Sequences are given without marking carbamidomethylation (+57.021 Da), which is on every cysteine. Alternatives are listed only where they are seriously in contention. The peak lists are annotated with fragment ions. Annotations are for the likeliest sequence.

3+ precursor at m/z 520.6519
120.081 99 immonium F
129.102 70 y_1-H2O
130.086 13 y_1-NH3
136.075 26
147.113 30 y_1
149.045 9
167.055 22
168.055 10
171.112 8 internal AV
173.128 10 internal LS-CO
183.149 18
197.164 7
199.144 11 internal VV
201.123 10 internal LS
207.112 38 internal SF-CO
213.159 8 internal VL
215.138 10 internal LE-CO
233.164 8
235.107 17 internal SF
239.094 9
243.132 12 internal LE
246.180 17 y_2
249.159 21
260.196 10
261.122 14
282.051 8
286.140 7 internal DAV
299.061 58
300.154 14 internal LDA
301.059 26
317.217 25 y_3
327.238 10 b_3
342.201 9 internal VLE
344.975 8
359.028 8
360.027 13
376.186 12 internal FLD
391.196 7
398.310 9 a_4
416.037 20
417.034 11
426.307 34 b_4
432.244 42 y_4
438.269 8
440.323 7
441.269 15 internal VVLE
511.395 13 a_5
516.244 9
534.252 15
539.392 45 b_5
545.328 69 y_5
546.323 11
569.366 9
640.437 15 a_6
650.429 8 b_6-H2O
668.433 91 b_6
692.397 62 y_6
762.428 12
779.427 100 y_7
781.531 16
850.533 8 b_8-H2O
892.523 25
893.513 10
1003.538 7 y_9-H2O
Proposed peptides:
1. KVVVLELSFLDAVK: 99%
PTMs: none | Calculated monoisotopic mass: 1558.9334 Da | Precursor error: +0.3 ppm | Bonds covered: 11 of 13 | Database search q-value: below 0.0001 | Residues the ladder does not order: K1-V3

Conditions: Sample organism: Bacillus atrophaeus ATCC 9372. Sample conditions: strain: ATCC 9372; material: spores; extract: SDS-PAGE single band, trypsin digest. The digestion used trypsin. The mass spectrometer used for acquisition was Q Exactive HF.